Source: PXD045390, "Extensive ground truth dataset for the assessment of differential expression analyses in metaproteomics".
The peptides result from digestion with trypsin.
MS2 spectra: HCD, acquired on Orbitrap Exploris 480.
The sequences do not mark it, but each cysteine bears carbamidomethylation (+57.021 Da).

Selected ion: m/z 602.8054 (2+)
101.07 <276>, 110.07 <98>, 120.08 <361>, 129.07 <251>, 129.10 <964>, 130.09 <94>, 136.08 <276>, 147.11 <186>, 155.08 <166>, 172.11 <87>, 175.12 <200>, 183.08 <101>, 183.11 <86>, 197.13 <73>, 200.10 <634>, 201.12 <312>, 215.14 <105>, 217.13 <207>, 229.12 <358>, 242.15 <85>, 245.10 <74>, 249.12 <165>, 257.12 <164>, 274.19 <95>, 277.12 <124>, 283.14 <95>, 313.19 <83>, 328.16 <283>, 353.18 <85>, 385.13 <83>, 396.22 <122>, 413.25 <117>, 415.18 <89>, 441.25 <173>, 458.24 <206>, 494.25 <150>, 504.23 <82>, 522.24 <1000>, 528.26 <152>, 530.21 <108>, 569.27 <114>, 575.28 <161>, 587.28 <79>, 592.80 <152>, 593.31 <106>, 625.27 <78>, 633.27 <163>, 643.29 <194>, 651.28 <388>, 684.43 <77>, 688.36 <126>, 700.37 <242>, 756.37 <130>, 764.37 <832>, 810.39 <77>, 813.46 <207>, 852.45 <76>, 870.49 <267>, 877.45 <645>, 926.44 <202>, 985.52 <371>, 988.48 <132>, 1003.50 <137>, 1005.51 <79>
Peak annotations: 101.07 a2, 129.07 b2, 129.10 y1-18, 130.09 y1-17, 147.11 y1, 172.11 a3, 200.10 b3, 242.15 QL internal, 257.12 GAQ internal, 277.12 y2-17, 313.19 AQL internal, 328.16 b4, 413.25 a5, 441.25 b5, 458.24 y4-64, 494.25 y8-18^2, 504.23 y4-18, 522.24 y4, 587.28 y5-64, 633.27 y5-18, 651.28 y5, 700.37 y6-64, 764.37 y6, 813.46 y7-64, 877.45 y7, 988.48 y8-17, 1005.51 y8
Peptide matches:
#1 AGAQLLEPMM(+15.99)K, 55%
#2 AGAQLLEPM(+15.99)MK, 40%
Measured neutral mass: 1203.596 Da